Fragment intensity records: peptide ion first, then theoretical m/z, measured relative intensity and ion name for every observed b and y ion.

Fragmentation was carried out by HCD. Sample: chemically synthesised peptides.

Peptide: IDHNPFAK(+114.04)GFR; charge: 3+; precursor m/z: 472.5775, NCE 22
175.119 6 y1+
229.118 11 b2+
240.614 1 b4++
289.140 3 b5++
311.177 36 y4++
322.187 11 y2+
346.696 40 y5++
362.674 13 b6++
366.177 9 b3+
379.209 99 y3+
398.193 5 b7++
420.230 3 y6++
468.756 38 y7++
480.220 35 b4+
519.262 50 b8++
525.778 9 y8++
547.773 6 b9++
577.273 18 b5+
594.307 40 y9++
621.347 66 y4+
651.821 62 y10++
692.384 100 y5+
724.341 19 b6+
795.378 24 b7+
839.452 4 y6+
936.505 7 y7+
1050.548 3 y8+

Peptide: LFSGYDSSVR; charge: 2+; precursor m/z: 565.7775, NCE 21
261.160 40 b2+
348.192 7 b3+
405.213 1 b4+
435.701 7 y8++
448.251 3 y4+
509.235 7 y9++
563.278 9 y5+
568.277 2 b5+
683.304 1 b6+
726.342 6 y6+
783.363 14 y7+
870.395 100 y8+
1017.464 7 y9+

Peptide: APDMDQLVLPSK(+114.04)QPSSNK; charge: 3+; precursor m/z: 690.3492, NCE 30
147.113 6 y1+
169.097 6 b2+
261.156 5 y2+
284.124 7 b3+
348.188 6 y3+
415.165 3 b4+
435.220 5 y4+
451.738 5 y7++
495.254 3 y8++
530.192 9 b5+
532.273 57 y5+
543.781 100 y9++
600.323 17 y10++
658.250 23 b6+
660.331 8 y6+
771.334 46 b7+
870.403 32 b8+
902.469 8 y7+
983.487 10 b9+
989.501 15 y8+
999.502 2 y17++
1086.554 85 y9+
1199.638 15 y10+
1298.706 3 y11+

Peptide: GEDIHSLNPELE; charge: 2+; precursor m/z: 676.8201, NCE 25
148.060 31 y1+
187.071 4 b2+
261.145 100 y2+
302.098 4 b3+
390.187 2 y3+
415.182 1 b4+
433.704 6 b8++
482.230 26 b9++
487.240 75 y4+
546.751 93 b10++
552.241 11 b5+
601.283 6 y5+
603.293 66 b11++
639.273 6 b6+
752.357 16 b7+
866.400 99 b8+
938.458 2 y8+
963.453 3 b9+
1051.542 1 y9+
1092.496 77 b10+
1166.569 2 y10+
1205.580 10 b11+

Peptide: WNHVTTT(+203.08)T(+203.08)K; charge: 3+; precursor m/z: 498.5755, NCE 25
147.113 30 y1+
301.130 86 b2+
438.188 100 b3+
451.240 84 y2+
537.257 98 b4+
638.305 50 b5+
739.352 22 b6+